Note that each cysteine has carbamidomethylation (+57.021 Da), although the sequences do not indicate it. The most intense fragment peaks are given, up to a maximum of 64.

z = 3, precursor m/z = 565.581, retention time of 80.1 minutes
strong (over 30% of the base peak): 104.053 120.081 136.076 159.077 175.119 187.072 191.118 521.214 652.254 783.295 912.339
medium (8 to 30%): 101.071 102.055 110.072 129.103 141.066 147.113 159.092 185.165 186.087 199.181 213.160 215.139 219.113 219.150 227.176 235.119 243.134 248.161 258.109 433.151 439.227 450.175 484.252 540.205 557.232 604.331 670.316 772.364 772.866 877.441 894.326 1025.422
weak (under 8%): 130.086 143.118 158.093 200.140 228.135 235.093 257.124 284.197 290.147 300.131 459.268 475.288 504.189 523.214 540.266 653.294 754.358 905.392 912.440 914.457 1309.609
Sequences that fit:
- GEAGQNLLEMMACDR - very high
Mods: only the fixed ones
Formula: C66H111N21O25S3
Monoisotopic mass: 1693.7222 Da
Cleavages seen: 11 of 14
Order not fixed by the main ion series: G1-E2, G4-N6
Fragment assignments: y1 175.12, y2 290.15, y3 450.18, y4 521.21, y5 652.25, y6 783.30, y7 912.34, y8 1025.42, b2 187.07, b3 258.11, b6 557.23, b7 670.32, b9 912.44, y1-NH3 158.09, y3-NH3 433.15, y4-NH3 504.19, y7-H2O 894.33, b6-NH3 540.21, b7-NH3 653.29, a2 159.08, int. GQ 186.09, int. LL-CO 199.18, int. NL-CO 200.14, int. LE-CO 215.14, int. LL 227.18, int. NL 228.14, int. LE 243.13, int. AGQ 257.12, int. GQN 300.13, imm(Q) 101.07, imm(E) 102.06, imm(M) 104.05

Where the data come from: Taxon: Homo sapiens. The sample: material: kidney tissue; method: LC-MS/MS, Q Exactive HF. The protease here was trypsin. Tandem mass spectra were obtained by HCD.